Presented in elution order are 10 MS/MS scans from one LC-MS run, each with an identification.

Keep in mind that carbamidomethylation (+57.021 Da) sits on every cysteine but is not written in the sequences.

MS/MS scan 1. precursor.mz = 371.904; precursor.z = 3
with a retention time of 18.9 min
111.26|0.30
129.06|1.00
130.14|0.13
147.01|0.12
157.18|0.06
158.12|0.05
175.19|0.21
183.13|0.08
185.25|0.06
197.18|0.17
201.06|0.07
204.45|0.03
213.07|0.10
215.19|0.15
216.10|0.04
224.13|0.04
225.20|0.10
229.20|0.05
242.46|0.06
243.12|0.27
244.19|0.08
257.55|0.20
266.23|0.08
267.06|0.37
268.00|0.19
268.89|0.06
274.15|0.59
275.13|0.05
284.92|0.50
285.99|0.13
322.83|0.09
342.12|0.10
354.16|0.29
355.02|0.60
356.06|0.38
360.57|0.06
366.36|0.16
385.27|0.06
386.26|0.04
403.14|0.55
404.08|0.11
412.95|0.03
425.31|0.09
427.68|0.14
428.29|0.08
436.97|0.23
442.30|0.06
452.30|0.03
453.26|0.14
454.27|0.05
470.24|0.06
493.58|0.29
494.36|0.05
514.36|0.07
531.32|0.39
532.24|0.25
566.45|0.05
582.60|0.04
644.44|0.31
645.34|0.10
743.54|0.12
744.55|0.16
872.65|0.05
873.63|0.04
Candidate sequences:
  KIEVIKEVR 0.99
PTMs: none | Formula: C50H92N14O14 | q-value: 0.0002 | Source protein: Large ribosomal subunit protein bL12 (rplL, A9W8N7)
Matched peaks:
m/z 175.19: y1
m/z 274.15: y2
m/z 403.14: y3
m/z 531.32: y4
m/z 266.23: y4++
m/z 644.44: y5
m/z 322.83: y5++
m/z 743.54: y6
m/z 872.65: y7
m/z 436.97: y7++
m/z 493.58: y8++
m/z 157.18: y1-H2O
m/z 385.27: y3-H2O
m/z 224.13: b2-H2O
m/z 225.20: b2-NH3
m/z 354.16: b3-NH3
m/z 452.30: b4-H2O
m/z 453.26: b4-NH3
m/z 404.08: y3 iso1
m/z 454.27: b4-NH3 iso1
m/z 645.34: y5 iso1

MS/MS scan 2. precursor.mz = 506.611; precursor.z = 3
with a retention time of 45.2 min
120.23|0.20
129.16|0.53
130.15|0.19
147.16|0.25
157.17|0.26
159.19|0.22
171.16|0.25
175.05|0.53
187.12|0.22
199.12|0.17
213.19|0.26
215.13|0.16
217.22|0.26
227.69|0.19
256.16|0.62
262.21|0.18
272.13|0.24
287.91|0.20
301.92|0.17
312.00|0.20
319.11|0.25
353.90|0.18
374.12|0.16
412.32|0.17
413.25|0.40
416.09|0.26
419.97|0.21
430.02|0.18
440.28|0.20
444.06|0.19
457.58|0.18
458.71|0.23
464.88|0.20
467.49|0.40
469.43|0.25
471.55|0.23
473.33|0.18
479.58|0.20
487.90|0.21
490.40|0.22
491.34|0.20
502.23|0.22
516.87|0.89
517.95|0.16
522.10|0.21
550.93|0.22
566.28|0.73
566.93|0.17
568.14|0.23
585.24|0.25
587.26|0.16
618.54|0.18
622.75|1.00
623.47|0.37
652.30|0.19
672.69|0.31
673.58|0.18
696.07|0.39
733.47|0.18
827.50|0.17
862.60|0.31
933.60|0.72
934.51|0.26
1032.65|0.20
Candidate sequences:
  SSVLVVAEDKVESR 0.99
PTMs: none | Formula: C64H112N18O24 | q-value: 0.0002
Matched peaks:
m/z 262.21: y2
m/z 490.40: y4
m/z 733.47: y6
m/z 862.60: y7
m/z 933.60: y8
m/z 467.49: y8++
m/z 312.00: y8+++
m/z 1032.65: y9
m/z 516.87: y9++
m/z 566.28: y10++
m/z 622.75: y11++
m/z 585.24: b6
m/z 374.12: y3-NH3
m/z 256.16: b3-H2O
m/z 157.17: y1-H2O or b2-H2O
m/z 175.05: y1 or b2
m/z 672.69: y12++ or b13++
m/z 934.51: y8 iso1

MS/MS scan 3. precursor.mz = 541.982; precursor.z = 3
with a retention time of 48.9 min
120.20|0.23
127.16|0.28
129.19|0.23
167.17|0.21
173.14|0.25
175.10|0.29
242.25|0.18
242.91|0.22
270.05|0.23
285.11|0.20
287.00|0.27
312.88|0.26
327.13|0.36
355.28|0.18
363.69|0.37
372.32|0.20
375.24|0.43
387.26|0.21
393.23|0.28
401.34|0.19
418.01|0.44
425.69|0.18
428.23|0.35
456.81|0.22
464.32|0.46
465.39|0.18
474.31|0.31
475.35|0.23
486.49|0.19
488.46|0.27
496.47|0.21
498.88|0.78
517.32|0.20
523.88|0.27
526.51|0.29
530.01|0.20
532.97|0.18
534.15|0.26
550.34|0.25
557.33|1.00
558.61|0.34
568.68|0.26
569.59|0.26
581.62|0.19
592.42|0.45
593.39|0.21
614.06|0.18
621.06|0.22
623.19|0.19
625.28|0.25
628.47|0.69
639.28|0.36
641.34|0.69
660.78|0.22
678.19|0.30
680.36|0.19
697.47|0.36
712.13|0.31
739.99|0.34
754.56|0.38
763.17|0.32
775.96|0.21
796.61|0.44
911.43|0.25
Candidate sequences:
  IRAQDGINQAAVVLR 0.99
PTMs: none | Formula: C69H122N24O21 | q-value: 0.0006
Matched peaks:
m/z 175.10: y1
m/z 387.26: y3
m/z 486.49: y4
m/z 557.33: y5
m/z 628.47: y6
m/z 678.19: y13++
m/z 641.34: b6
m/z 754.56: b7
m/z 498.88: b9++
m/z 534.15: b10++
m/z 242.25: a2

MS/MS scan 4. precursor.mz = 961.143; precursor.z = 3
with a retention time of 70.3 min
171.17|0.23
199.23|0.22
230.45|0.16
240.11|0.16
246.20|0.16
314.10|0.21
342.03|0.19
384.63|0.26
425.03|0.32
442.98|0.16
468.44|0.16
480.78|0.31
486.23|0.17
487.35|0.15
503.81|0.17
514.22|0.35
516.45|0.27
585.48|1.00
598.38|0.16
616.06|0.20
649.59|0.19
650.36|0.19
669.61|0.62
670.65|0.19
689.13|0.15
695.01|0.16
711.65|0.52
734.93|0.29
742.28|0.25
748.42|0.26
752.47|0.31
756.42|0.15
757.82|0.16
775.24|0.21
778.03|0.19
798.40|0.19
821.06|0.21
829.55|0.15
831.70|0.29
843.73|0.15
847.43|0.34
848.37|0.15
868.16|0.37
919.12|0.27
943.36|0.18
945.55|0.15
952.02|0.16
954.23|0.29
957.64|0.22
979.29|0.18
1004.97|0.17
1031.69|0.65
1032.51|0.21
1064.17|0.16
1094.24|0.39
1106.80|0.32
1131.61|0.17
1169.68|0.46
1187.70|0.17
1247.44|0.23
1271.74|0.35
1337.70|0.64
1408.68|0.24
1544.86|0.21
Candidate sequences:
  RDFETVVLAPESEAPAPEDAFNAHLR 0.90
PTMs: none | Formula: C127H193N35O42 | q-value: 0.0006 | Source protein: Maltokinase (treS, A0A1S1P8L9)
Matched peaks:
m/z 943.36: y8
m/z 1169.68: y10
m/z 1337.70: y12
m/z 669.61: y12++
m/z 1408.68: y13
m/z 748.42: b6
m/z 847.43: b7
m/z 480.78: b8++
m/z 1031.69: b9
m/z 516.45: b9++
m/z 1544.86: b14
m/z 829.55: b7-H2O
m/z 585.48: y16+++ or y10++
m/z 848.37: b7 iso1
m/z 1032.51: b9 iso1

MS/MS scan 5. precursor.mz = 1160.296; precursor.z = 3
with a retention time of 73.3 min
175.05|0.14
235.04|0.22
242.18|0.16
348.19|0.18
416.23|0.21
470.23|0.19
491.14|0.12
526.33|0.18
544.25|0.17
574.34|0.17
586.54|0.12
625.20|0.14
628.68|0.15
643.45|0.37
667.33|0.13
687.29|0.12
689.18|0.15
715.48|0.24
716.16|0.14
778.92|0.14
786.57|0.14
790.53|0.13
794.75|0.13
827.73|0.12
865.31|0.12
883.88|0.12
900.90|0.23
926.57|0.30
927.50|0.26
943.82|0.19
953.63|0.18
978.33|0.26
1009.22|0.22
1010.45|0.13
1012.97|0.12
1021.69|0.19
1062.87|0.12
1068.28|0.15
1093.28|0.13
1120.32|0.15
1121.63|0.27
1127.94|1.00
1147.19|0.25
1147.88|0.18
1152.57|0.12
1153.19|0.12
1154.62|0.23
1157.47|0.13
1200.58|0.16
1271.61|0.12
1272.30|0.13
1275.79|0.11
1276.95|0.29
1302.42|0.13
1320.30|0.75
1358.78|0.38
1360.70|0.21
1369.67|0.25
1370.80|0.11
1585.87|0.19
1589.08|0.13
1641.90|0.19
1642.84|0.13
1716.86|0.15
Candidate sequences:
  VPPYSVVVSGTTPGKPLPDGTPGPGLYCAVIVKR 0.90
PTMs: only the fixed ones | Formula: C159H256N40O45S | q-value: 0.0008 | Source protein: 2,3,4,5-tetrahydropyridine-2,6-dicarboxylate N-succinyltransferase (dapD, A9W317)
Matched peaks:
m/z 175.05: y1
m/z 1121.63: y9
m/z 1275.79: y11
m/z 715.48: y13++
m/z 900.90: y17++
m/z 1369.67: y27++
m/z 1062.87: y31+++
m/z 1641.90: y32++
m/z 544.25: b5
m/z 643.45: b6
m/z 1589.08: b32++
m/z 526.33: b5-H2O
m/z 1154.62: precursor-H2O+++

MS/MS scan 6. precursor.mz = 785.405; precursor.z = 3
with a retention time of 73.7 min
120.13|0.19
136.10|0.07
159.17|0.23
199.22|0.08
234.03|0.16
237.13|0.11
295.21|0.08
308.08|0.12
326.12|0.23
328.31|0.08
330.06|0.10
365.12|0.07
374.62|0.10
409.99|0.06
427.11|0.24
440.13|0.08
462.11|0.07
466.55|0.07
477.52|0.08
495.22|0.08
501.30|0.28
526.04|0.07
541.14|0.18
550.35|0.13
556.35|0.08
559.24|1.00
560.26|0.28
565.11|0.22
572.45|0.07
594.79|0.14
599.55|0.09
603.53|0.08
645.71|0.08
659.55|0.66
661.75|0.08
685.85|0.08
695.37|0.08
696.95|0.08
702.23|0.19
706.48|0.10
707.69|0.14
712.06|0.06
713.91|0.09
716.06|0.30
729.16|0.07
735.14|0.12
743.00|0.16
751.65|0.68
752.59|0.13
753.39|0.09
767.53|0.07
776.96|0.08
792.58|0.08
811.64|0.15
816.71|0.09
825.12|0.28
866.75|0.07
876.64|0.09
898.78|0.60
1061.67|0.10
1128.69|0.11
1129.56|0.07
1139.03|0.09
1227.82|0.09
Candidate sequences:
  VHAKPGSAIAGAQEIAFFPPMTGG 0.99
PTMs: none | Formula: C107H164N28O30S | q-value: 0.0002
Matched peaks:
m/z 234.03: y3
m/z 365.12: y4
m/z 462.11: y5
m/z 559.24: y6
m/z 237.13: b2
m/z 308.08: b3
m/z 374.62: b8++
m/z 495.22: b11++
m/z 594.79: b13++
m/z 659.55: b14++
m/z 440.13: b14+++
m/z 716.06: b15++
m/z 751.65: b16++
m/z 501.30: b16+++
m/z 825.12: b17++
m/z 550.35: b17+++
m/z 898.78: b18++
m/z 599.55: b18+++
m/z 541.14: y6-H2O
m/z 572.45: b6-H2O
m/z 120.13: F immonium
m/z 560.26: y6 iso1

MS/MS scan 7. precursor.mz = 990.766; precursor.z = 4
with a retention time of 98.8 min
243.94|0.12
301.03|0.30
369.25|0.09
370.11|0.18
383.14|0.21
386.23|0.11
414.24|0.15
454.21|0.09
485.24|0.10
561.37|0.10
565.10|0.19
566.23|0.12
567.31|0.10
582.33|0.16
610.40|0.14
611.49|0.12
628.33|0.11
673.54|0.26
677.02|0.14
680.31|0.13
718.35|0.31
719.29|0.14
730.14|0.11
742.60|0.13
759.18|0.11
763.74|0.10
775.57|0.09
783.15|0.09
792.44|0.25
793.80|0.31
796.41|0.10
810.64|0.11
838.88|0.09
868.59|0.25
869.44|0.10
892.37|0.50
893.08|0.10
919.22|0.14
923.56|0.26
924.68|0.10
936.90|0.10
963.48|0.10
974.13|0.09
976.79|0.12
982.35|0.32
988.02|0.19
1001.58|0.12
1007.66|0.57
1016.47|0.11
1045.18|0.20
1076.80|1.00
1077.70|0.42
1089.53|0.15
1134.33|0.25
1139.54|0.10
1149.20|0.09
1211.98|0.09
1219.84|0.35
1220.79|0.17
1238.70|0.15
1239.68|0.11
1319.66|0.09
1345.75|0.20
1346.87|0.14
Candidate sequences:
  DQGLTLLSIPAVDAQGNDPSGQPVAGIPDKETTLPAAFR 0.90
PTMs: none | Formula: C173H279N47O59 | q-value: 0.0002
Matched peaks:
m/z 561.37: y5
m/z 775.57: y7
m/z 1345.75: y12
m/z 673.54: y12++
m/z 730.14: y13++
m/z 892.37: y17++
m/z 1076.80: y21++
m/z 718.35: y21+++
m/z 1134.33: y22++
m/z 1219.84: y24++
m/z 1319.66: y26++
m/z 1007.66: y30+++
m/z 1045.18: y31+++
m/z 243.94: b2
m/z 301.03: b3
m/z 414.24: b4
m/z 628.33: b6
m/z 1089.53: b22++
m/z 610.40: b6-H2O
m/z 923.56: b9-H2O
m/z 386.23: a4
m/z 924.68: b9-H2O iso1
m/z 1346.87: y12 iso1

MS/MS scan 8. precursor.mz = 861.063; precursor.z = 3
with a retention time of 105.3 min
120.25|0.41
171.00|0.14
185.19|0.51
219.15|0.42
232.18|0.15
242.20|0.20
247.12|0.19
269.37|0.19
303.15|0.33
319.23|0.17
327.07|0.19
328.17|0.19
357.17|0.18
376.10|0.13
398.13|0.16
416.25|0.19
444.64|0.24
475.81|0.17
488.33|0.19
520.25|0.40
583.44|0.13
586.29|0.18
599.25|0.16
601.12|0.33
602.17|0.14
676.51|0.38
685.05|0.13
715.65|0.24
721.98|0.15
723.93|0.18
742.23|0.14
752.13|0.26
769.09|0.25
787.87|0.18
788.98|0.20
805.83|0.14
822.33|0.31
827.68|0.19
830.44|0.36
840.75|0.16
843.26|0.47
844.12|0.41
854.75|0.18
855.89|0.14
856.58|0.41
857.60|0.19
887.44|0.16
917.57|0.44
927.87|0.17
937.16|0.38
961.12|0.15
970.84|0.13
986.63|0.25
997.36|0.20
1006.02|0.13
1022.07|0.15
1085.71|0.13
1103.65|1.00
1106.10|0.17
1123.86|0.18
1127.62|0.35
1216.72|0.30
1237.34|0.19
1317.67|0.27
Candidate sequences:
  VIDPNAVGMMNAMMHDVFTMGTAK 0.90
PTMs: none | Formula: C109H177N29O33S5 | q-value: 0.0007 | Source protein: Penicillin-binding protein, 1A family (Mchl_5243, B7KVS0)
Matched peaks:
m/z 319.23: y3
m/z 376.10: y4
m/z 1237.34: y11
m/z 685.05: y12++
m/z 843.26: y15++
m/z 937.16: y17++
m/z 986.63: y18++
m/z 1022.07: y19++
m/z 1127.62: y21++
m/z 752.13: y21+++
m/z 1103.65: b20++
m/z 185.19: a2
m/z 120.25: F immonium

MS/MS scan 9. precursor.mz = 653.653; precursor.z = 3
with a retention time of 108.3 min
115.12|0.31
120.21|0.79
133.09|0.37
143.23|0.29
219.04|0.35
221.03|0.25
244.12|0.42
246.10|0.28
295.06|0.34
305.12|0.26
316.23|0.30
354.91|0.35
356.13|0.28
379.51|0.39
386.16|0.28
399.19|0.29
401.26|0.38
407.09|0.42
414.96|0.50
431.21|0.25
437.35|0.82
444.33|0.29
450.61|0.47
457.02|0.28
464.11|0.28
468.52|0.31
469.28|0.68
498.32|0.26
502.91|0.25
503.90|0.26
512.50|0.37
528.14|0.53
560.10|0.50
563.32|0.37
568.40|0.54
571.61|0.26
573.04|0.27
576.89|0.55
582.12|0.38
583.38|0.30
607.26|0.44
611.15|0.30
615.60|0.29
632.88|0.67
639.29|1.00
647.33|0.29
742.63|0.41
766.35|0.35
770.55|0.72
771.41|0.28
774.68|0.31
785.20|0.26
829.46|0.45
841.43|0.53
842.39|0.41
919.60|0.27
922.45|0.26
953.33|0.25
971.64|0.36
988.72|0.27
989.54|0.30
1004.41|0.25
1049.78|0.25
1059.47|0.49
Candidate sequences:
  DQVTEGQAAAFAMAVFFR 0.99
PTMs: none | Formula: C88H131N23O26S | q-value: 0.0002 | Source protein: Thymidine phosphorylase (deoA, A0AAX3W9F8)
Matched peaks:
m/z 469.28: y3
m/z 568.40: y4
m/z 639.29: y5
m/z 770.55: y6
m/z 841.43: y7
m/z 988.72: y8
m/z 1059.47: y9
m/z 922.45: y17++
m/z 244.12: b2
m/z 444.33: b4
m/z 829.46: b8
m/z 450.61: b9++
m/z 560.10: b11++
m/z 305.12: y2-NH3
m/z 120.21: F immonium
m/z 771.41: y6 iso1

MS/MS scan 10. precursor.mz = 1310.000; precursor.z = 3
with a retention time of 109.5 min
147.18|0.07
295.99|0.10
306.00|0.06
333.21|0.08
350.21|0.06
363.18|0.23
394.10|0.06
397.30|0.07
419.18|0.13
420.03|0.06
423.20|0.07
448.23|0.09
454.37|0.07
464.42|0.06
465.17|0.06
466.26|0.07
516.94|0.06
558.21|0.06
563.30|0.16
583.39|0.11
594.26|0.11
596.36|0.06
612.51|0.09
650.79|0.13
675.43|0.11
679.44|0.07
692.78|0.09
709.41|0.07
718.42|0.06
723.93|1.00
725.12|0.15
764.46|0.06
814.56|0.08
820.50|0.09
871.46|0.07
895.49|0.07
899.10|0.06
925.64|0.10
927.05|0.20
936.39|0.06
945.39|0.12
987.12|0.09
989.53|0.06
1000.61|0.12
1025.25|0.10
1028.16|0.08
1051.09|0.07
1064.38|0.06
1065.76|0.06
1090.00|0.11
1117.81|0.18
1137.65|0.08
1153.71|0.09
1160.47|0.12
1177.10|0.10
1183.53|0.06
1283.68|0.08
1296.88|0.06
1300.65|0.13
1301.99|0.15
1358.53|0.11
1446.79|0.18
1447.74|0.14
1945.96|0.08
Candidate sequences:
  YVRPSGLDIVSLVFSDASAAQGFTPPVWFGAEVTTDK 0.90
PTMs: none | Formula: C181H271N43O55 | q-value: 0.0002
Matched peaks:
m/z 147.18: y1
m/z 363.18: y3
m/z 464.42: y4
m/z 563.30: y5
m/z 820.50: y8
m/z 1153.71: y10
m/z 1446.79: y13
m/z 723.93: y13++
m/z 419.18: b3
m/z 594.26: b11++
m/z 1300.65: b12
m/z 650.79: b12++
m/z 989.53: b19++
m/z 1025.25: b20++
m/z 1117.81: b22++
m/z 871.46: b8-NH3
m/z 1283.68: b12-NH3
m/z 675.43: y12++ or y6-NH3
m/z 945.39: b18-H2O++ or b18-NH3++
m/z 1447.74: y13 iso1

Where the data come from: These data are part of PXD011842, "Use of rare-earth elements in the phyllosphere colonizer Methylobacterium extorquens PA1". Sample organism: Methylorubrum extorquens PA1. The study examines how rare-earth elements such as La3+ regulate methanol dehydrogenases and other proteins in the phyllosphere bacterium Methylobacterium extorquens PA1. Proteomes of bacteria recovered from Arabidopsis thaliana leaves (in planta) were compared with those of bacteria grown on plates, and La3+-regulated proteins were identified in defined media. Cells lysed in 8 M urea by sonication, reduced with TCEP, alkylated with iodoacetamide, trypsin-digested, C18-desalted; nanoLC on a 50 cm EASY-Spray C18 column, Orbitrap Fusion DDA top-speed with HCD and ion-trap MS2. The sample: strain: PA1; material: bacterial cells. For digestion, trypsin was used. Spectra from Orbitrap Fusion, fragmentation method HCD. Fragments were measured at unit resolution, so match them within 0.5 m/z.